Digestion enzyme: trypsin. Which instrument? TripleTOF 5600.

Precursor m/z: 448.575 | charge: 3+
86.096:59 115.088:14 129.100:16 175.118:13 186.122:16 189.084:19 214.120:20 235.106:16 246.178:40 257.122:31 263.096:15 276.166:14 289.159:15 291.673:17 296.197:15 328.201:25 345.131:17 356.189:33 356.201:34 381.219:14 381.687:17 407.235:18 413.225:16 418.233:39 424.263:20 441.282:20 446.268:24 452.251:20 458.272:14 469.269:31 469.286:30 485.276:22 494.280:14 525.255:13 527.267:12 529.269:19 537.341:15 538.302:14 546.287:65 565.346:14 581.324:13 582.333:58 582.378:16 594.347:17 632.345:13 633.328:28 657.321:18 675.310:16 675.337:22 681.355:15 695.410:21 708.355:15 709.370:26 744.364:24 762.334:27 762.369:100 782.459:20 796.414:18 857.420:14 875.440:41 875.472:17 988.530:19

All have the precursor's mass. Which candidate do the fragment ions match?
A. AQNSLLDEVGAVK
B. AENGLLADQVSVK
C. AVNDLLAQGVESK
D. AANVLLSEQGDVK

D
Counting the matched b and y ions gives 1 for A, 1 for B, 0 for C and 11 for D.

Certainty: 99%
Marked peaks:
86.096  imm. L/I
115.088  a2
186.122  int(NV-CO)
214.120  int(NV)
246.178  y2
257.122  b3
356.189  b4
381.687  y7++
418.233  y4
441.282  a5
452.251  b5-NH3
469.269  b5
529.269  y5-NH3
546.287  y5
565.346  b6-NH3
657.321  y6-H2O
675.337  y6
744.364  y7-H2O
762.369  y7
857.420  y8-H2O
875.440  y8
988.530  y9